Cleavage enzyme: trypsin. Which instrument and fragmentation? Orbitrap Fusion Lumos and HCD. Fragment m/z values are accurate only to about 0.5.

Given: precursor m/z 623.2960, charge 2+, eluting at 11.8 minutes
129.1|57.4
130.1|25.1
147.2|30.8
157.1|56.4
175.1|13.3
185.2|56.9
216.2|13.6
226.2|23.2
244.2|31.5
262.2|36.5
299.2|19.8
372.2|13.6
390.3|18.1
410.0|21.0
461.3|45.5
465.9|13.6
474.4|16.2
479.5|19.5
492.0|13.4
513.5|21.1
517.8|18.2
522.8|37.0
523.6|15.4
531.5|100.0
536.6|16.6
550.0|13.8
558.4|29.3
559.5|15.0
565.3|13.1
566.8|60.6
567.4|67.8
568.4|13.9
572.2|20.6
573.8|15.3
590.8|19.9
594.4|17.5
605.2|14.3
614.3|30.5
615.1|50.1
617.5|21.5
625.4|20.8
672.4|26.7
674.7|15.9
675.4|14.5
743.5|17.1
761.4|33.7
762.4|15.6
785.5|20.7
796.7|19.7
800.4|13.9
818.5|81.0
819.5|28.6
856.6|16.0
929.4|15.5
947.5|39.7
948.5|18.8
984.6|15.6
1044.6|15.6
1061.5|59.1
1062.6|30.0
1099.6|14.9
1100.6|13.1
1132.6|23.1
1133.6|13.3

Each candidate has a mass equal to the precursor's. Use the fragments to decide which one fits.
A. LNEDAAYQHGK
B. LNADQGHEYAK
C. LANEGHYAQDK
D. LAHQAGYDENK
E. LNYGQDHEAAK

Option C.

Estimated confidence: very high
Peak identities: 129.1 [y1-H2O], 147.2 [y1], 157.1 [a2], 185.2 [b2], 244.2 [y2-H2O], 262.2 [y2], 299.2 [b3], 372.2 [y3-H2O or y6-H2O++], 390.3 [y3], 410.0 [y7++], 461.3 [y4], 474.4 [y8++], 531.5 [y9++], 566.8 [y10++], 614.3 [precursor-H2O++], 761.4 [y6], 762.4 [y6 M+1], 785.5 [b7], 800.4 [y7-H2O], 818.5 [y7], 819.5 [y7 M+1], 856.6 [b8], 929.4 [y8-H2O], 947.5 [y8], 948.5 [y8 M+1], 984.6 [b9], 1061.5 [y9], 1062.6 [y9 M+1], 1099.6 [b10], 1100.6 [b10 M+1], 1132.6 [y10], 1133.6 [y10 M+1]